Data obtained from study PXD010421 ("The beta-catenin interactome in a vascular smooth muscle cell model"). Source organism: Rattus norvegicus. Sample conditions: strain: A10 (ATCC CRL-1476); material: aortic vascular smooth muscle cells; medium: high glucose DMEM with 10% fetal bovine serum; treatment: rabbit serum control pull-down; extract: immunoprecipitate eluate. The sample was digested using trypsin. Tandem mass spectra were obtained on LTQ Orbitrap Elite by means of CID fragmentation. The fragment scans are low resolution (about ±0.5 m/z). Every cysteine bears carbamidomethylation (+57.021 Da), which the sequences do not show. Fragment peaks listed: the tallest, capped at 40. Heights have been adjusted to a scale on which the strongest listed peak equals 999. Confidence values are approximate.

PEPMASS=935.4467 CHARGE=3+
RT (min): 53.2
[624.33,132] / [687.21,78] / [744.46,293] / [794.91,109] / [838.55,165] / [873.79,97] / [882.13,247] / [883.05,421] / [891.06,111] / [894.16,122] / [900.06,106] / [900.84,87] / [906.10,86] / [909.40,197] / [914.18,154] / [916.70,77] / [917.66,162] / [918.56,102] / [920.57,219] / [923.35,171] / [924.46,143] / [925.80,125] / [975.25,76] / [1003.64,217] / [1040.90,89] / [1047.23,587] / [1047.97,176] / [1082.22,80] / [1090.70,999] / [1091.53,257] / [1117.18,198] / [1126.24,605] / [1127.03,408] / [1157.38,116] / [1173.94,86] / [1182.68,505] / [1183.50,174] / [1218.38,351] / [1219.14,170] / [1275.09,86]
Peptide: LAALALASSENSSTPEECEEVNEKPK with an M+1 precursor, 45%; alternatively LAALALASSEN[Deamidated]SSTPEECEEVNEKPK, 35%
Measured neutral mass: 2803.318 Da (M+1 peak)
Fragment ions under the best match: 1090.70 is y19(2+), 1126.24 is y20(2+), 1047.23 is y18(2+), 1182.68 is y21(2+), 1218.38 is y22(2+), 744.46 is y12(2+), 882.13 is y15(2+), 1003.64 is y17(2+), 838.55 is y14(2+), 624.33 is b7, 794.91 is y13(2+), 916.70 is b18(2+)